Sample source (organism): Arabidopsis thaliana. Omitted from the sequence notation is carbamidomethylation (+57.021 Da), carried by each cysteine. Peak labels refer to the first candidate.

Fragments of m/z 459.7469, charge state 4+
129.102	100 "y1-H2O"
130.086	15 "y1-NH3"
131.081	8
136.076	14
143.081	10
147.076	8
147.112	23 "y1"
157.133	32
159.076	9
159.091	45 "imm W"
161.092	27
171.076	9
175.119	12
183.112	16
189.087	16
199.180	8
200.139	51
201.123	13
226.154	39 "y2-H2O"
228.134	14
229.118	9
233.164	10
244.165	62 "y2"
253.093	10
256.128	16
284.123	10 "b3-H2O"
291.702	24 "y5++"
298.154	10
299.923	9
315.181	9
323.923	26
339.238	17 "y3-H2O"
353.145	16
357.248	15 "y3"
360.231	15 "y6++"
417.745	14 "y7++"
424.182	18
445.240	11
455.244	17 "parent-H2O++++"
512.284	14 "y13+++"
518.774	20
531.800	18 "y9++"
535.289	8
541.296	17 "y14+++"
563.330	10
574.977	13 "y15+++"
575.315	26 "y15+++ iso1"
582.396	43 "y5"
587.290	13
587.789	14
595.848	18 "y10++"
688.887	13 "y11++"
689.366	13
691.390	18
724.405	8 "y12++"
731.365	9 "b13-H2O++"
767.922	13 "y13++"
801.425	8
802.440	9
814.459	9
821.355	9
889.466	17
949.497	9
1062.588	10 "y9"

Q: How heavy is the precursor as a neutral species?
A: Multiplying (m/z − 1.00728) by 4 gives a neutral mass of 1834.958 Da.

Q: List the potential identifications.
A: [Acetyl]-ATSSAWKLDDHPKLPK (99%)

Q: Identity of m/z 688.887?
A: m/z 688.887 = y11++; the last 11 residues (WKLDDHPKLPK), charge 2+.